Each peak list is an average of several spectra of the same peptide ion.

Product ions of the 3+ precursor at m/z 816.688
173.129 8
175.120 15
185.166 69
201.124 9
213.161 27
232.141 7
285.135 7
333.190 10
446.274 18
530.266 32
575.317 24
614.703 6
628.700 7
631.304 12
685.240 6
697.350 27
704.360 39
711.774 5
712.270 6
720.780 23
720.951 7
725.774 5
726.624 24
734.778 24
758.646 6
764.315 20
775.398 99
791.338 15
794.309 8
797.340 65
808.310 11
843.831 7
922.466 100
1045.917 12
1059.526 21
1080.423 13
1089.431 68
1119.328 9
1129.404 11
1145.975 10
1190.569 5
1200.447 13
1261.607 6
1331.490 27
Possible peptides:
#1 VLSC(+57.02)GNGGSHCDAMHFAEELTGR [99%]
Backbone bonds with an ion: 12 of 22; Protein match: Phosphoheptose isomerase (gmhA, P63224); Residues: 47-69; Stretches of unproven order: V1-L2, S3-D12
Marked peaks:
173.13  internal-LS-CO
175.12  y1
185.17  a2
201.12  internal-LS
213.16  b2
232.14  y2
285.14  internal-HF
333.19  y3
446.27  y4
530.27  y9²⁺
575.32  y5
704.36  y6
775.40  y7
922.47  y8
1059.53  y9
1190.57  y10
1261.61  y11

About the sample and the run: Sample species: Escherichia coli. The data were collected using HCD fragmentation.